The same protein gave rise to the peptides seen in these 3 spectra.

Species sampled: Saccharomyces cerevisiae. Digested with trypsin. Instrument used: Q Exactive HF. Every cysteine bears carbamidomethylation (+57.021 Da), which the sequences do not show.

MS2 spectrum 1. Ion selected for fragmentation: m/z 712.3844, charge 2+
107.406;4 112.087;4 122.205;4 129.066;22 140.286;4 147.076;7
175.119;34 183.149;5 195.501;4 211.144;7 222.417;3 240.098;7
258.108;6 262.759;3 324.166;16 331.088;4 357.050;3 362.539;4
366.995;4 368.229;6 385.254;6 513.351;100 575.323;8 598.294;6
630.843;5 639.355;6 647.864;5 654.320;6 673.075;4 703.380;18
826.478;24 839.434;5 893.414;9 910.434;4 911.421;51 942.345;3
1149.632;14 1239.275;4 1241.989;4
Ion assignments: 175.119 y1 +R | 385.254 y3 +PL | 513.351 y4 +K | 826.478 y7 +PTD | 647.864 y11^2+ | 258.108 b2 +EQ | 598.294 b5 +PSR | 911.421 b8 +PTD | 368.229 y3-NH3 | 1149.632 y10-NH3 | 575.323 y10-NH3^2+ | 639.355 y11-NH3^2+ | 240.098 b2-H2O | 893.414 b8-H2O | 703.380 precursor-H2O^2+ | 183.149 internal-PL-CO | 211.144 internal-PL | 654.320 internal-PSRPTD | 112.087 immonium R-NH3
Candidate: EQPSRPTDKPLR (prob. 99%)

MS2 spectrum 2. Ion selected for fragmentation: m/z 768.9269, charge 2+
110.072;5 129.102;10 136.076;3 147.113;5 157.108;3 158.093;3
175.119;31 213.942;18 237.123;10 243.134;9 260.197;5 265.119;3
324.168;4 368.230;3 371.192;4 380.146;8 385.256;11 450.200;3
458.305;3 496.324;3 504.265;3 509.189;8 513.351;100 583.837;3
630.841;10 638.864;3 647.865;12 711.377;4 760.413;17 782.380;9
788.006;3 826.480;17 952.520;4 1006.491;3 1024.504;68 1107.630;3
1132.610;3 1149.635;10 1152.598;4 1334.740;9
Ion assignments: 175.119 y1 +R | 385.256 y3 +PL | 513.351 y4 +K | 826.480 y7 +PTD | 583.837 y10^2+ +PSR | 647.865 y11^2+ +Q | 243.134 b2 +IE | 371.192 b3 +Q | 711.377 b6 +PSR | 1024.504 b9 +PTD | 1152.598 b10 +K | 157.108 y1-H2O | 158.093 y1-NH3 | 368.230 y3-NH3 | 496.324 y4-NH3 | 1149.635 y10-NH3 | 638.864 y11-H2O^2+ | 1006.491 b9-H2O | 760.413 precursor-NH3^2+
Candidate: IEQPSRPTDKPLR (prob. 99%)

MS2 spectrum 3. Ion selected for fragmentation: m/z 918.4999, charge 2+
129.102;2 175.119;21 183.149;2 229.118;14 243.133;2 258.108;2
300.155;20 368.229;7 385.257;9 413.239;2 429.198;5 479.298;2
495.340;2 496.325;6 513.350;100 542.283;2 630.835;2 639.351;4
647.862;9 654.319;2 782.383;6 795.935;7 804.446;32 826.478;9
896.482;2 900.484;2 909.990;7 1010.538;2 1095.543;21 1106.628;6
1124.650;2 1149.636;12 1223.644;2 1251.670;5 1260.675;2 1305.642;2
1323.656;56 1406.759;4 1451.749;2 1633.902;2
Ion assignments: 175.119 y1 +R | 385.257 y3 +PL | 513.350 y4 +K | 826.478 y7 +PTD | 647.862 y11^2+ | 804.446 y14^2+ +AIE | 229.118 b2 +ID | 300.155 b3 +A | 413.239 b4 +I | 542.283 b5 +E | 1323.656 b12 | 1451.749 b13 +K | 368.229 y3-NH3 | 495.340 y4-H2O | 496.325 y4-NH3 | 1149.636 y10-NH3 | 639.351 y11-NH3^2+ | 795.935 y14-NH3^2+ | 1305.642 b12-H2O | 909.990 precursor-NH3^2+ | 243.133 internal-IE | 258.108 internal-EQ | 429.198 internal-DAIE | 654.319 internal-PSRPTD
Candidate: IDAIEQPSRPTDKPLR (prob. 99%)

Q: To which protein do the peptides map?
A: Elongation factor 1-alpha (TEF1, P02994).

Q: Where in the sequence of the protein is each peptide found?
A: IDAIEQPSRPTDKPLR (230-245), IEQPSRPTDKPLR (233-245), EQPSRPTDKPLR (234-245).

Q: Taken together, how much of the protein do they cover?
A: Of the 458 residues in the protein, the peptides cover 16, or 3%.